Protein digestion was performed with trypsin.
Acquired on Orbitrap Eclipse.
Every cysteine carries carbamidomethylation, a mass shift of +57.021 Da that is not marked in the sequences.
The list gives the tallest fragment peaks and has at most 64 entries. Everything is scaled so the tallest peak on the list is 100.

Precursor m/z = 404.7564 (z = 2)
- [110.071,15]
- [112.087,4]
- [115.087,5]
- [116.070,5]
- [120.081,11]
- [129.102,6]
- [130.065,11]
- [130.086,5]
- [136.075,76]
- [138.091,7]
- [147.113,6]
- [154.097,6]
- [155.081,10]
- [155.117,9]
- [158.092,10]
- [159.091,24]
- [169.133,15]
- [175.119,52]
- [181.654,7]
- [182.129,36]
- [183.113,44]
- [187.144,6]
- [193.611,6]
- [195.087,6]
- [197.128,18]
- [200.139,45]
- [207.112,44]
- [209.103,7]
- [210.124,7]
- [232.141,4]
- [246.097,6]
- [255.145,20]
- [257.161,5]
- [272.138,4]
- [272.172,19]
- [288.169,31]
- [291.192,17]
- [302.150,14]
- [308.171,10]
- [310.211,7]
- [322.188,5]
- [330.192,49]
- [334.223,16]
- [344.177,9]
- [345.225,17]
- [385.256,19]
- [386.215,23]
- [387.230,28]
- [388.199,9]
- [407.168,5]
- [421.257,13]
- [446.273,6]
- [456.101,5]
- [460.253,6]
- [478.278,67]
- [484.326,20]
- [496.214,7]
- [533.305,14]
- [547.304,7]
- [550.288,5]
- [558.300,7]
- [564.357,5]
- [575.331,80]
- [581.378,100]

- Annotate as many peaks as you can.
  175.12	y1
272.17	y2
385.26	y3
484.33	y4
581.38	y5
291.19	y5^2+
158.09	y1-17
255.15	y2-17
210.12	b2-18
200.14	a2
310.21	internal-PVL
112.09	immonium R-17

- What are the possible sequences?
  QVPVLPR
Estimated confidence: high, 99%
Lower-ranked matches: none
Probably co-isolated: HGETAWSTLGR (3+, m/z 405.54): b2 195.09, y2 232.14, y3 345.23, y4 446.27, b5 496.21, y5 533.31